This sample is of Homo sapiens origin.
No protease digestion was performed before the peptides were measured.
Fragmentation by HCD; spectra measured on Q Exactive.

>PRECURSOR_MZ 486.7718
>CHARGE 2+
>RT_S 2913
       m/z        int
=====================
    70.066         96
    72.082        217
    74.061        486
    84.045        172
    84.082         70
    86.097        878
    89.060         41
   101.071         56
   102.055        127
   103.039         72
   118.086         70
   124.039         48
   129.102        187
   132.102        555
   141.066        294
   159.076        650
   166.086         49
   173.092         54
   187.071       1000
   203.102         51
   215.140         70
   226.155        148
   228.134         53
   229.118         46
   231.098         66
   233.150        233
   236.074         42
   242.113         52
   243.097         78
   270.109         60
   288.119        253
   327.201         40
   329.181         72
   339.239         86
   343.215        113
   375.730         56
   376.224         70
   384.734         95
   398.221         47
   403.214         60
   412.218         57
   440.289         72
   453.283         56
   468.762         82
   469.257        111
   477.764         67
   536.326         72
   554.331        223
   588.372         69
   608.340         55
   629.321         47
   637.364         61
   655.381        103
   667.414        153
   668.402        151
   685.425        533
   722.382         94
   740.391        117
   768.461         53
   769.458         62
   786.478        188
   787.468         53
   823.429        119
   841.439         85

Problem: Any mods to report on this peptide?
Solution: Negative.

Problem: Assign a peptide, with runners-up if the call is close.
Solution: GETPKINTL (confidence 99%)

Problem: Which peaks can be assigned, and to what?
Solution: 187.071 (b2) | 86.097 (L/I immonium) | 159.076 (a2) | 132.102 (y1) | 685.425 (y6) | 74.061 (T immonium) | 288.119 (b3) | 233.150 (y2) | 554.331 (internal PKINT) | 786.478 (y7) | 84.045 (E-H2O immonium) | 667.414 (y6-H2O) | 668.402 (y6-NH3) | 226.155 (internal PK) | 102.055 (E immonium) | 823.429 (b8-H2O) | 740.391 (b7) | 343.215 (y6(2+)) | 70.066 (P immonium) | 384.734 (y7-H2O(2+)) | 722.382 (b7-H2O) | 339.239 (internal PKI) | 841.439 (b8) | 329.181 (y3-H2O) | 440.289 (internal TPKI) | 84.082 (K-NH3 immonium) | 215.140 (y2-H2O) | 588.372 (y5) | 477.764 (precursor-H2O(2+)) | 231.098 (internal ET) | 270.109 (b3-H2O) | 412.218 (b8-H2O(2+)) | 453.283 (internal PKIN) | 608.340 (b6-H2O) | 228.134 (internal IN) | 768.461 (y7-H2O) | 203.102 (internal ET-CO) | 327.201 (internal TPK)

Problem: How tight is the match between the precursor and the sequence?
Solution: The theoretical m/z is 486.7717, which gives an error of +0.3 ppm.

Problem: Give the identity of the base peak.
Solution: At m/z 187.071 the ion is b2, which denotes the first 2 residues (GE), charge 1+.

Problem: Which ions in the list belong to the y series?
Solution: y1, y2, y5, y6 and y7.